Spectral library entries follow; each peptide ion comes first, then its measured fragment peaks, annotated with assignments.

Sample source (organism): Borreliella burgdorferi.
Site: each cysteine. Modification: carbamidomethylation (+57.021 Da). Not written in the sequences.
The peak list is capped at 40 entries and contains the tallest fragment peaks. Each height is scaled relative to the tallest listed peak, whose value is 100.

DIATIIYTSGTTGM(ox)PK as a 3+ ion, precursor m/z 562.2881
120.08 / 10
129.10 / 9 (y1-H2O+)
136.08 / 21 (Y immonium)
187.14 / 7 (int(TI-CO))
199.18 / 6 (int(II-CO))
201.12 / 100 (a2+)
215.14 / 9 (int(TI))
227.18 / 4 (int(II))
229.12 / 26 (b2+)
244.17 / 15 (y2+)
249.16 / 6
268.17 / 26 (int(IAT-H2O))
286.18 / 9 (int(IAT))
300.16 / 7 (b3+)
383.19 / 14 (b4-H2O+)
399.26 / 5 (int(IATI))
401.20 / 7 (b4+)
448.22 / 10 (y4+)
485.27 / 5 (y5-CH4SO+)
496.28 / 16 (b5-H2O+)
514.29 / 6 (b5+)
549.27 / 13 (y5+)
586.32 / 4 (y6-CH4SO+)
643.34 / 10 (y7-CH4SO+)
650.32 / 7 (y6+)
689.33 / 6 (y7-H2O+)
707.34 / 20 (y7+)
730.38 / 11 (y8-CH4SO+)
776.36 / 8 (y8-H2O+)
794.37 / 22 (y8+)
813.41 / 4
831.42 / 10 (y9-CH4SO+)
877.41 / 13 (y9-H2O+)
895.42 / 16 (y9+)
976.47 / 8
994.48 / 8 (y10-CH4SO+)
1040.47 / 17 (y10-H2O+)
1058.48 / 16 (y10+)
1153.56 / 5 (y11-H2O+)
1171.57 / 5 (y11+)
Match confidence: 99%